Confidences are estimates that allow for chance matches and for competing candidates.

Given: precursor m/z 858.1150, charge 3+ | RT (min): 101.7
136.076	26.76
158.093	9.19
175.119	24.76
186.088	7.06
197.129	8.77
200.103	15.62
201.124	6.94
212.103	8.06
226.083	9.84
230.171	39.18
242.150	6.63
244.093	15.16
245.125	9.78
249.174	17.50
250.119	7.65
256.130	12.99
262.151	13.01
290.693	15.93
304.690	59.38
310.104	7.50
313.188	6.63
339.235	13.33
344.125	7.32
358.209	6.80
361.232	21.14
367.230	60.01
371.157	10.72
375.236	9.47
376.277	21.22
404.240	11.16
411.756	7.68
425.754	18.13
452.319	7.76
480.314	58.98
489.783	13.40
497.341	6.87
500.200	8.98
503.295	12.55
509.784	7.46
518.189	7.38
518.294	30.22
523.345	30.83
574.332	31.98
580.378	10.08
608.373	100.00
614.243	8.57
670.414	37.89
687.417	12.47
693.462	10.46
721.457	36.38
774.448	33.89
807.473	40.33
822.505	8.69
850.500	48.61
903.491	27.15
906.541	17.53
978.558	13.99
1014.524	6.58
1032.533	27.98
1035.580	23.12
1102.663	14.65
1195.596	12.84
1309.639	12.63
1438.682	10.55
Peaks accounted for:
175.119 y1 +R
262.151 y2 +S
375.236 y3 +L
503.295 y4 +Q
574.332 y5 +A
687.417 y6 +I
774.448 y7 +S
903.491 y8 +E
1032.533 y9 +E
1195.596 y10 +Y
1309.639 y11 +N
1438.682 y12 +E
367.230 b1 +(tmt)-H
480.314 b2 +L
608.373 b3 +Q
304.690 b3++
721.457 b4 +L
361.232 b4++
850.500 b5 +E
425.754 b5++
978.558 b6 +Q
489.783 b6++
1035.580 b7 +G
518.294 b7++
158.093 y1-NH3
245.125 y2-NH3
358.209 y3-NH3
1014.524 y9-H2O
509.784 b7-NH3++
339.235 a1
452.319 a2
580.378 a3
693.462 a4
822.505 a5
186.088 internal QG
200.103 internal AQ
201.124 internal SI
226.083 internal EN-H2O
242.150 internal LQ
244.093 internal EN
313.188 internal IAQ
136.076 imm(Y)
230.171 whole tag
Peptide call: (tmt)-HLQLEQGVENYEESIAQLSR (very high)
Modified residues: a TMT 6/10/11-plex tag on the N-terminus
Calculated mass: 2571.3132 Da
Matched intensity: 75%
Backbone bonds with an ion: 19 of 19
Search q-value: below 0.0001
Measured neutral mass: 2571.323 Da

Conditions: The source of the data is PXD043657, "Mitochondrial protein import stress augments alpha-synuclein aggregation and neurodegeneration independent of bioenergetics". Sampled organism(s): Mus musculus. Sample conditions: material: spinal cord, Triton X-100 insoluble fraction; extract: 0.5% Triton X-100 insoluble fraction. The digesting enzyme was trypsin. The data come from Orbitrap Fusion Lumos.